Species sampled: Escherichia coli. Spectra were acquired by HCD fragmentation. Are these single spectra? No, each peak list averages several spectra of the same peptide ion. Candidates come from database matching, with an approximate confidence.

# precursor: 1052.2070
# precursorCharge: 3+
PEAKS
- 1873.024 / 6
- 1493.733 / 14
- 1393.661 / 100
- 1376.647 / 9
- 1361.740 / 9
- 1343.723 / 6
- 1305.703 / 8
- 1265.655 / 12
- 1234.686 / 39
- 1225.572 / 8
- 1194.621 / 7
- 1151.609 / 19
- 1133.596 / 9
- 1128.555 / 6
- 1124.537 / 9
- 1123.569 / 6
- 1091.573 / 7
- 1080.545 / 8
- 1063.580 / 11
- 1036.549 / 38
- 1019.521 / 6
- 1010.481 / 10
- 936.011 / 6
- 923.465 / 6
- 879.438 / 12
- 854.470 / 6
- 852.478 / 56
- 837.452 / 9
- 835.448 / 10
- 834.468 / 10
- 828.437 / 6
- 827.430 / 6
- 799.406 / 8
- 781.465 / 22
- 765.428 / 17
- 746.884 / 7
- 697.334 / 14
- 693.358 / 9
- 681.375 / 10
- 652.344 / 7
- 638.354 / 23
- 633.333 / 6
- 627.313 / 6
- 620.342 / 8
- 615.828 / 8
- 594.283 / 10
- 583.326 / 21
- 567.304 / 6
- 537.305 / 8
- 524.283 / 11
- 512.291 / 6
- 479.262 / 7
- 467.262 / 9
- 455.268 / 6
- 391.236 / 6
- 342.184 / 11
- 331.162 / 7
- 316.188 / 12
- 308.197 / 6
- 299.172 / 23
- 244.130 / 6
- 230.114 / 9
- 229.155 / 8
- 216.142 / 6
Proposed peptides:
- AVQPGAQISPTTPLMAVVPATNMWVDANFK (99%)
Modifications: none; Formula: C142H224N36O41S2; Monoisotopic mass: 3153.5991 Da; Intensity explained: 36%; Backbone bonds with an ion: 12 of 29; Source protein: Multidrug export protein EmrA (emrA, P27303); Residues whose order the peaks leave open: A1-Q3, P4-A6, S9-T12, P13-L14, M15-V18, P19-A20, T21-N22, V25-D26, A27-K30
Peak labels:
b3+ 299.172
int(PLM) 342.184
int(PGAQI) 467.262
y4+ 479.262
int(PLMAV) 512.291
b6+ 524.283
b7+ 652.344
y6+ 693.358
y12++ 697.334
b8+ 765.428
y7+ 879.438
y8+ 1010.481
b12-H2O+ 1133.596
b12+ 1151.609
y10+ 1225.572
b14+ 1361.740
y12+ 1393.661